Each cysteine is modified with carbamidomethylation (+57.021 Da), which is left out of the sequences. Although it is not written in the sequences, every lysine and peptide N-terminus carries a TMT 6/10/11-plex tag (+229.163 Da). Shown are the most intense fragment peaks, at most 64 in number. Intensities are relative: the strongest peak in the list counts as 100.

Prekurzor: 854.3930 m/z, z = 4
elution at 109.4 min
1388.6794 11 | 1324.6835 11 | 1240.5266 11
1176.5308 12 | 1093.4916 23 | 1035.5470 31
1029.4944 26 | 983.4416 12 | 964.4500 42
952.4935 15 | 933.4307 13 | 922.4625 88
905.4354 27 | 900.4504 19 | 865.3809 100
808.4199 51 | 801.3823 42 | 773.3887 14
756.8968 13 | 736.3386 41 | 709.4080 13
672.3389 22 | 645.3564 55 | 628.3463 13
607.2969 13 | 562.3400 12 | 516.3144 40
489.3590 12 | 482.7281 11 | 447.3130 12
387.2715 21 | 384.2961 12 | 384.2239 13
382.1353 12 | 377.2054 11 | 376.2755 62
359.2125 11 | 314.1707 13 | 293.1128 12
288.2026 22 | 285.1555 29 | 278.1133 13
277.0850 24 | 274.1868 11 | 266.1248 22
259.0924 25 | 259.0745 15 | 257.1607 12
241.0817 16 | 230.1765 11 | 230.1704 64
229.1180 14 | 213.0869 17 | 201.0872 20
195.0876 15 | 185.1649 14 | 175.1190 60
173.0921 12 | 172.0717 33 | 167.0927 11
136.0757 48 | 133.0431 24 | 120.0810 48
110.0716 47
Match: M[Oxidation]TEEEVEM[Oxidation]LVAGHEDSNGCINYEELVR 0.99
Modified residues: oxidation on M1 and oxidation on M8
Monoisotopic mass: 3413.5264 Da
Matched intensity: 73%
Backbone bonds with an ion: 15 of 26
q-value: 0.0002
Protein match: Isoform Smooth muscle of Myosin light polypeptide 6 (MYL6, P60660-2)
Location: 120-146
Taxon: Homo sapiens
Residues the ladder does not order: T2-E3, L9-C19
Peaks accounted for: b5 865.3809 | y7 922.4625 | cleaved tag 230.1704 | y1 175.1190 | y5 645.3564 | y6 808.4199 | imm(Y) 136.0757 | imm(H) 110.0716 | b6 964.4500 | b5-CH4SO 801.3823 | b4 736.3386 | y4 516.3144 | int. NG 172.0717 | y8 1035.5470 | y7-NH3 905.4354 | b7-CH4SO 1029.4944 | int. EE 259.0924 | int. EM[Oxidation] 277.0850 | imm(C(cam)) 133.0431 | b7 1093.4916 | b4-CH4SO 672.3389 | int. AGH 266.1248 | y3 387.2715 | b6-CH4SO 900.4504 | int. EE-H2O 241.0817 | int. EM[Oxidation]-H2O 259.0745 | int. GH 195.0876 | int. EV 229.1180 | b3 607.2969 | int. NY 278.1133 | b8-CH4SO 1176.5308 | int. HED 382.1353 | y2-NH3 257.1607 | int. YE 293.1128 | b1 377.2054 | b8 1240.5266 | int. GH-CO 167.0927 | b10-CH4SO 1388.6794 | y2 274.1868

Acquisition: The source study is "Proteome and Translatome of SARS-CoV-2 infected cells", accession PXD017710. Source species: Homo sapiens. Experimental condition: run type: fraction series; material: cells; fraction: 2. Protein digestion was performed with trypsin. The mass spectrometer used was Q Exactive HF, with HCD as the fragmentation method.